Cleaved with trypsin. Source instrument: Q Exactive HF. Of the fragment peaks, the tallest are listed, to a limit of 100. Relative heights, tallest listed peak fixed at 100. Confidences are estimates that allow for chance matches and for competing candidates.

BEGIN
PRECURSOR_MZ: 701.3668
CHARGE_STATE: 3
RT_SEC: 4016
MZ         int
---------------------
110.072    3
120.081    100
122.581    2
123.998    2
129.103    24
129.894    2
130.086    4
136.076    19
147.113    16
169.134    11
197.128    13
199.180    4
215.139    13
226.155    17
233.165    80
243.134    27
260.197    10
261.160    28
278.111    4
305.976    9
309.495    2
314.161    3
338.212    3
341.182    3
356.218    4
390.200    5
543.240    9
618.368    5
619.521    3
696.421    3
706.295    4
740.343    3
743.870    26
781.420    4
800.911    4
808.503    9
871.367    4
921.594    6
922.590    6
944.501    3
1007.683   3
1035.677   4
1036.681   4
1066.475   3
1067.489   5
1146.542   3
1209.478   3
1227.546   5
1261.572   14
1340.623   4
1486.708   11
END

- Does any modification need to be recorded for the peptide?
  No modifications to list.

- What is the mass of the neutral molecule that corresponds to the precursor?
  Using (m/z − 1.00728) × 3, the mass is 2101.079 Da.

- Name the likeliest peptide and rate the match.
  FLELLPKDSDYYNMLLK
ID confidence: 0.99

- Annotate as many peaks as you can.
  120.081 → imm(F)
129.103 → y1-H2O
130.086 → y1-NH3
136.076 → imm(Y)
147.113 → y1
215.139 → LE-CO internal
226.155 → PK internal
233.165 → a2
243.134 → LE internal
260.197 → y2
261.160 → b2
278.111 → YN internal
341.182 → PKD internal
356.218 → LEL internal
390.200 → b3
543.240 → PKDSD internal
618.368 → y5
743.870 → y12++
781.420 → y6
944.501 → y7
1146.542 → y9
1261.572 → y10
1486.708 → y12

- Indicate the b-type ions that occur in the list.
  b2 and b3.